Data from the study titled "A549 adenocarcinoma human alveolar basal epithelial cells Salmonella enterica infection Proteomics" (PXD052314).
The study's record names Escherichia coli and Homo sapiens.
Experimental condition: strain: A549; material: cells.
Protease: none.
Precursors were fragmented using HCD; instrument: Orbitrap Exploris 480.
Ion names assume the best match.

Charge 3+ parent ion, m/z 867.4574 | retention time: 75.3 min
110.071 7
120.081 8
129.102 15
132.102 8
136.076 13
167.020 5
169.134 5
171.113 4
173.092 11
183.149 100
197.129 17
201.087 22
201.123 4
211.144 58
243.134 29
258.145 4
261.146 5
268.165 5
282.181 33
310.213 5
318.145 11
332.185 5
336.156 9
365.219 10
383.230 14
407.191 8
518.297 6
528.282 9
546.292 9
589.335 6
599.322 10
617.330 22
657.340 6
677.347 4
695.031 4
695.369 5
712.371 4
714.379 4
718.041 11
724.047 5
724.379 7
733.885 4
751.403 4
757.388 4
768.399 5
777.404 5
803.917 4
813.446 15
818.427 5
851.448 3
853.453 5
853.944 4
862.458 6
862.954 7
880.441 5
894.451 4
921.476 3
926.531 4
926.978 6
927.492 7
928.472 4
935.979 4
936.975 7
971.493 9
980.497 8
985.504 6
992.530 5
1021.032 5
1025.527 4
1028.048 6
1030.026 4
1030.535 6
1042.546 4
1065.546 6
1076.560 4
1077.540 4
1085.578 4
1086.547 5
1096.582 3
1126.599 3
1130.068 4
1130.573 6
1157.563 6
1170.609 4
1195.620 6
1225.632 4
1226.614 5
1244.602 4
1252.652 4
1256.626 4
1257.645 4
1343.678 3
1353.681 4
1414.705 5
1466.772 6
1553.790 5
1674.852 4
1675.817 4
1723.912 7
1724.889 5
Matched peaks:
132.102 → y1 +I
261.146 → y2 +E
332.185 → y3 +A
1025.527 → y9
1674.852 → y15
894.451 → y16^2+ +I
992.530 → y18^2+ +PV
1028.048 → y19^2+ +A
1195.620 → y22^2+ +ATY
211.144 → b2 +PL
282.181 → b3 +A
383.230 → b4 +T
546.292 → b5 +Y
617.330 → b6 +A
714.379 → b7 +P
813.446 → b8 +V
926.531 → b9 +I
921.476 → b17^2+
985.504 → b18^2+ +Q
1085.578 → b20^2+ +LS
1170.609 → b22^2+ +VA
243.134 → y2-H2O
365.219 → b4-H2O
528.282 → b5-H2O
599.322 → b6-H2O
1076.560 → b20-H2O^2+
1126.599 → b21-NH3^2+
1226.614 → b23-NH3^2+
183.149 → a2
518.297 → a5
589.335 → a6
169.134 → internal-PV-CO
171.113 → internal-VA
173.092 → internal-AT
197.129 → internal-PV
201.087 → internal-AE
201.123 → internal-IS
258.145 → internal-EK
268.165 → internal-APV
310.213 → internal-PVI
318.145 → internal-ATY-H2O
336.156 → internal-ATY
407.191 → internal-ATYA
110.071 → immonium H
136.076 → immonium Y
Rank 1: PLATYAPVISAEKAYHEQLSVAEI
Conf.: very strong, 99%
Mods: none
Chemical formula: C119H186N28O37
Calculated monoisotopic mass: 2599.3534 Da
Share of listed intensity explained: 64%
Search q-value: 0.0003